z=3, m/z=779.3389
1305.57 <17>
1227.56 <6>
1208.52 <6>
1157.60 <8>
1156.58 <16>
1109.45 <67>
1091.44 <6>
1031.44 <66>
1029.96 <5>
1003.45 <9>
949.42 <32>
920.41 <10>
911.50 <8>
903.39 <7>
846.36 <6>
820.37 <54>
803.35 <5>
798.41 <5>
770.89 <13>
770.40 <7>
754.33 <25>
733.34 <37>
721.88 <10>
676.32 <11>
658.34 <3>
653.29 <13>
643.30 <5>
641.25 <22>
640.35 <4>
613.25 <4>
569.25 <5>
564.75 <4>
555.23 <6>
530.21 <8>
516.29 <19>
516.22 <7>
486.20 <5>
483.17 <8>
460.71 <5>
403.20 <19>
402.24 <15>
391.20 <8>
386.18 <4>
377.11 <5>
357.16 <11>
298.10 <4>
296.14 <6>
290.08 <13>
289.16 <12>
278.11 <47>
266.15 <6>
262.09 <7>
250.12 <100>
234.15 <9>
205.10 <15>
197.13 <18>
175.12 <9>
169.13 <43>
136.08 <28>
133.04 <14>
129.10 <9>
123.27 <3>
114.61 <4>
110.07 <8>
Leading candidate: [+57.0215]-GYIGTHC[+57.0215]GQPVC[+57.0215]ESGC[+57.0215]LNGGR
Confidence in the match: medium
Other possibilities: none
Neutral mass: 2334.995 Da
Matched peaks: immonium H (110.07); immonium C(cam) (133.04); immonium Y (136.08); int(PV-CO) (169.13); y1 (175.12); int(PV) (197.13); a2 (250.12); int(C[+57.0215]E-CO) (262.09); b2 (278.11); y3 (289.16); int(C[+57.0215]E) (290.08); int(GTH) (296.14); int(HC[+57.0215]) (298.10); int(PVC[+57.0215]) (357.16); int(C[+57.0215]ES) (377.11); y4-NH3 (386.18); b3 (391.20); y4 (403.20); int(PVC[+57.0215]E) (486.20); b9++ (516.22); y5 (516.29); y10++ (555.23); b10++ (564.75); y12++ (653.29); y6 (676.32); y7 (733.34); y8-NH3 (803.35); y8 (820.37); b7 (846.36); b8 (903.39); y9 (949.42); y19++ (1029.96); b9 (1031.44); y10-H2O (1091.44); y10 (1109.45); y11 (1208.52); b11 (1227.56); y12 (1305.57)

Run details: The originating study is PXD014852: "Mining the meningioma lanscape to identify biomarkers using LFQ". The biological material was derived from Homo sapiens. Recorded for this sample: material: brain tumor tissue; clinical group: meningioma. Protease: trypsin. Setup: Q Exactive, HCD.